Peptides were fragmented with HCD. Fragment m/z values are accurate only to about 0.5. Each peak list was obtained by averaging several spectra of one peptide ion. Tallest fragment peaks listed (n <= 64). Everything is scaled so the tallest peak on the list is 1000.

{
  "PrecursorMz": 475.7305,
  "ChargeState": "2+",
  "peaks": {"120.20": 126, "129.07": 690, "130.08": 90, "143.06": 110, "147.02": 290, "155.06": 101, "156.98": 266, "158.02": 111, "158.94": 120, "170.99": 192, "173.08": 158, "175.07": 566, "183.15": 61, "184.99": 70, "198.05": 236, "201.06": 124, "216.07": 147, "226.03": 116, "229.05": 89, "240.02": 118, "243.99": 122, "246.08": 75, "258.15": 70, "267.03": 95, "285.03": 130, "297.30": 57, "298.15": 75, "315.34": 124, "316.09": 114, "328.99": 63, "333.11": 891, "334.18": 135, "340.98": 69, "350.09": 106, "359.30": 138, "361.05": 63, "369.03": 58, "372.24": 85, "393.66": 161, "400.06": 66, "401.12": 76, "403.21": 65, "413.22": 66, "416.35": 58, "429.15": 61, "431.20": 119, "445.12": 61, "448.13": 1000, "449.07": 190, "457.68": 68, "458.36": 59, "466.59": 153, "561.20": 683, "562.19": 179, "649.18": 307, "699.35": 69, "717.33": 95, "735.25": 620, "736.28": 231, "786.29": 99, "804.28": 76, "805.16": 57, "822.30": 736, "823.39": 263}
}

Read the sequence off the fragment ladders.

In neutral form, the 2+ precursor at m/z 475.7305 has a mass of 949.446 Da.

From a start of water plus a proton (19.018), the y ions read from the C-terminal end:
y1 175.07: +156.05 = R
y2 246.08: +71.01 = A
y3 333.11: +87.03 = S
y4 448.13: +115.02 = D
y5 561.20: +113.07 = L/I
y7 735.25: +174.05 = a gap consistent with A + C, or S + S
y8 822.30: +87.05 = S
From: last y ion; to: whole peptide (MH+); difference: 128.15 = a gap consistent with K/Q, or A + G

Stepping through the b ions from the N-terminus, beginning from a proton (1.007):
b(n) 129.07: +128.06 = a gap consistent with K/Q, or A + G
b(n) 216.07: +87.00 = S

What the steps support is [gap 128.06]S[gap 174.05]LDSAR; they leave the rest open. Read L as L or I.

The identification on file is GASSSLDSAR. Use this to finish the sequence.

GA weighs 128.059, for the gap of 128.06.
SS weighs 174.064, for the gap of 174.05.
Total: 949.446 Da calculated, 949.446 Da from the precursor.

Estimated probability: 99%
Annotation:
- b2, 129.07
- y1-H2O, 156.98
- y1, 175.07
- b3-H2O, 198.05
- b3, 216.07
- y2-NH3, 229.05
- y2, 246.08
- b4-H2O, 285.03
- y3, 333.11
- y4, 448.13
- y4 M+1, 449.07
- precursor-H2O^2+, 466.59
- y5, 561.20
- y5 M+1, 562.19
- y7-H2O, 717.33
- y7, 735.25
- y7 M+1, 736.28
- y8-H2O, 804.28
- y8, 822.30
- y8 M+1, 823.39